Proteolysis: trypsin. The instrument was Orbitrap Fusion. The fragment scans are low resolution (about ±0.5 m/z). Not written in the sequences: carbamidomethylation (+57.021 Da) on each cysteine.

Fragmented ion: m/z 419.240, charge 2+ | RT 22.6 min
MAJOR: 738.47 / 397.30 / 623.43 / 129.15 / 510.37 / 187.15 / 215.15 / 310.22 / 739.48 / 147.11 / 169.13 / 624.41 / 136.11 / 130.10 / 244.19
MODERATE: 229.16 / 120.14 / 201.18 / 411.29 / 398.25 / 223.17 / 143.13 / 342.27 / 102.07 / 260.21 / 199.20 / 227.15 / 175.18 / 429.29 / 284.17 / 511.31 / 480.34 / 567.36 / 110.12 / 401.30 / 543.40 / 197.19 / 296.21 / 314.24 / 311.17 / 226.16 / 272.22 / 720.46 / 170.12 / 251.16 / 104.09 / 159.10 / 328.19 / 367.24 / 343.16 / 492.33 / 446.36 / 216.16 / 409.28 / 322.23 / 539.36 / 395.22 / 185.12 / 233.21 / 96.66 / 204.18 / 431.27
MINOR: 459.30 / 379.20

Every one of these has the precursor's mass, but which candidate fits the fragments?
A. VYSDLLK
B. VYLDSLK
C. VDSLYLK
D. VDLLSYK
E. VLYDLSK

Final answer: D, VDLLSYK.

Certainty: confident
Peak annotations: [(129.15, "y1-H2O"), (136.11, "imm Y"), (147.11, "y1"), (187.15, "a2"), (197.19, "b2-H2O"), (215.15, "b2"), (310.22, "y2"), (328.19, "b3"), (379.20, "y3-H2O"), (397.30, "y3"), (398.25, "y3 isotope"), (492.33, "y4-H2O"), (510.37, "y4"), (511.31, "y4 isotope"), (623.43, "y5"), (624.41, "y5 isotope"), (720.46, "y6-H2O"), (738.47, "y6"), (739.48, "y6 isotope")]